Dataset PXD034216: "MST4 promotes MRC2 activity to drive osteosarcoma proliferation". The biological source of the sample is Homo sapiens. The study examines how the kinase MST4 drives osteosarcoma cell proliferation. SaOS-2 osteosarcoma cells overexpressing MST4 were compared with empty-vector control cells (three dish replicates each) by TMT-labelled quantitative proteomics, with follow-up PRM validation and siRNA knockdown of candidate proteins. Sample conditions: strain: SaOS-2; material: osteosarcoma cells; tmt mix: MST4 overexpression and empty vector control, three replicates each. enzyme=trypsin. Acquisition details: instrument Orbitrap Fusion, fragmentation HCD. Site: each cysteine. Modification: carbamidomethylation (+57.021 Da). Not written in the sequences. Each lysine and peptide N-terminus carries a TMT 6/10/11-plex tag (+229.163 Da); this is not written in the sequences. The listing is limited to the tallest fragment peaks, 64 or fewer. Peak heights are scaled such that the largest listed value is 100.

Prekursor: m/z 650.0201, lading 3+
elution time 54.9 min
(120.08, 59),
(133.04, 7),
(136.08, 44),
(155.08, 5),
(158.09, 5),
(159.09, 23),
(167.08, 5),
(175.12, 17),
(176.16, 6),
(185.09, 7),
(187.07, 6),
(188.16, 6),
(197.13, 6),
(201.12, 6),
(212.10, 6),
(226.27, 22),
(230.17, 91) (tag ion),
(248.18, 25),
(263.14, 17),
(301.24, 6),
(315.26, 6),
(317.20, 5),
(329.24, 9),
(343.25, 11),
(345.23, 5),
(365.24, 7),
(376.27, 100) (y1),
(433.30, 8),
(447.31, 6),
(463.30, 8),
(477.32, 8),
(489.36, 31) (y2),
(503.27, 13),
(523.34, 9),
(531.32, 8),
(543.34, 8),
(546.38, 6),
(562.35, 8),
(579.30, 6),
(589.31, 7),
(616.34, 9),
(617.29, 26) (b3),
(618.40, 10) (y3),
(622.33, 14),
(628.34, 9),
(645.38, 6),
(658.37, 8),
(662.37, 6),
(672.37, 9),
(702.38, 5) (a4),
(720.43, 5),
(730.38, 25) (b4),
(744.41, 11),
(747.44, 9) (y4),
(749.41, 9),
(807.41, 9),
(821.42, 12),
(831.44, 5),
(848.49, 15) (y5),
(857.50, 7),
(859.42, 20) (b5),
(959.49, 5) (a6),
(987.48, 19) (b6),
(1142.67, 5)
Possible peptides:
1. EEEIEQLTEELK: near certain, 99%
Modified residues: only the fixed ones
Chemical formula: C79[13C]8H144N16[15N]2O31
Calculated mass: 1947.0454 Da
Precursor mass error: -3.6 ppm
Intensity explained: 40%
Cleavages seen: 9 of 11
Organism: Homo sapiens
Residues the ladder does not order: E1-E3